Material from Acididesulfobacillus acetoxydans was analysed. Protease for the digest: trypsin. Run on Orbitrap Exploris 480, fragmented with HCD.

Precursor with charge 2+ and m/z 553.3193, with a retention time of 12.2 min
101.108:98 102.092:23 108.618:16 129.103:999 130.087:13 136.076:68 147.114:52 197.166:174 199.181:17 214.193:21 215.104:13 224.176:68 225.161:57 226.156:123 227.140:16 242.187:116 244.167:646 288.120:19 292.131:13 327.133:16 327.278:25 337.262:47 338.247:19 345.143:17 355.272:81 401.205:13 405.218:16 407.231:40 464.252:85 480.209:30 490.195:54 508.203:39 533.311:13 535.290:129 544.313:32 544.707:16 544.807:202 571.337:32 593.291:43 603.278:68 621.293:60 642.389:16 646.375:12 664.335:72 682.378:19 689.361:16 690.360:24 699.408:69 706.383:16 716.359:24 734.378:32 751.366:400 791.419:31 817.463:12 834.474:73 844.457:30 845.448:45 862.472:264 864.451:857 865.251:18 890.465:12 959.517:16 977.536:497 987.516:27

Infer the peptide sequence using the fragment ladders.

The neutral mass of the precursor (m/z 553.3193, 2+) is 1104.624 Da.

y series, read from the C-terminus, starting from water plus a proton (19.018):
y1 147.114: +128.096 = K
y2 244.167: +97.053 = P
y3 407.231: +163.064 = Y
y4 464.252: +57.021 = G
y5 535.290: +71.038 = A
y6 664.335: +129.045 = E
y7 751.366: +87.031 = S
y8 864.451: +113.085 = L/I
y9 977.536: +113.085 = L/I
End of the y ladder to MH+: 128.10 = K

b series, reading in from the N-terminus, initial value a proton (1.007):
b2 242.187: +241.180 = maybe K + L/I; order not shown
b3 355.272: +113.085 = L/I
b(n) 642.389: +287.117 = maybe T + W; order not shown
b(n) 699.408: +57.019 = G
b(n) 862.472: +163.064 = Y
b(n) 959.517: +97.045 = P
Step from the last b ion to MH+ less water: 128.10 = K

Match: KLLSEAGYPK, calculated mass 1104.618 Da. Telling L from I takes more than these masses.

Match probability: 0.99
Interpreted peaks:
101.108  a1
129.103  y1-H2O
130.087  y1-NH3
136.076  imm. Y
147.114  y1
214.193  a2
224.176  b2-H2O
225.161  b2-NH3
226.156  y2-H2O
227.140  y2-NH3
242.187  b2
244.167  y2
288.120  SEA internal
292.131  AGY internal
327.278  a3
337.262  b3-H2O
338.247  b3-NH3
345.143  SEAG internal
355.272  b3
401.205  LSEA internal
407.231  y3
464.252  y4
535.290  y5
544.313  prec-H2O++
544.807  prec-NH3++
642.389  b6
664.335  y6
682.378  b7-NH3
699.408  b7
751.366  y7
834.474  a8
844.457  b8-H2O
845.448  b8-NH3
862.472  b8
864.451  y8
959.517  b9
977.536  y9